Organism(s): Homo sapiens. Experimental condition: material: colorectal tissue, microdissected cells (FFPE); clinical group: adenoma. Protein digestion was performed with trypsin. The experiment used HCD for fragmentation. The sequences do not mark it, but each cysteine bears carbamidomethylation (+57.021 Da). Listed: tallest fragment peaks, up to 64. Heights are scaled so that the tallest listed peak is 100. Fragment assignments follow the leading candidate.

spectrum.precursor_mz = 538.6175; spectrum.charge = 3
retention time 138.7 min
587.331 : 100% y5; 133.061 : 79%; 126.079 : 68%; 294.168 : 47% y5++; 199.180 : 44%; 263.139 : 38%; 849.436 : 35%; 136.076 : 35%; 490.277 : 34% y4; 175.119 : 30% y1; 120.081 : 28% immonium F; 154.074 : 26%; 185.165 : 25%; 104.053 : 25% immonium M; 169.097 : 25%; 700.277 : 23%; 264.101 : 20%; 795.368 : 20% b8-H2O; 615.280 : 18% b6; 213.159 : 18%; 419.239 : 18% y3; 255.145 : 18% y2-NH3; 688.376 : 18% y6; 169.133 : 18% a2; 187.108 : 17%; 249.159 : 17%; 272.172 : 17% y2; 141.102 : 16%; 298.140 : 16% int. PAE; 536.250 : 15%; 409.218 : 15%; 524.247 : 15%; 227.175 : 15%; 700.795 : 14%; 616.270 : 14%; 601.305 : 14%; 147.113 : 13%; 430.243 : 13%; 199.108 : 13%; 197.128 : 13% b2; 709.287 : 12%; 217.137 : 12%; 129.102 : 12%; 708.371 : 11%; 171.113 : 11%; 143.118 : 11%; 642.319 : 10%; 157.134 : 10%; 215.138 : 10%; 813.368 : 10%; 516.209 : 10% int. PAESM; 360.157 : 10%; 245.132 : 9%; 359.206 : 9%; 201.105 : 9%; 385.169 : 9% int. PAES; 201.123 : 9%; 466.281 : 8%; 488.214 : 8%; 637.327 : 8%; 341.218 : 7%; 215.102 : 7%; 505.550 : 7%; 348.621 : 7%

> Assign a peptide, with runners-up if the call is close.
{"VPAESMPTLTPAFPR": 0.99}

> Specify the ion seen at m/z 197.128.
That's b2 at m/z 197.128, in other words the first 2 residues (VP), charge 1+.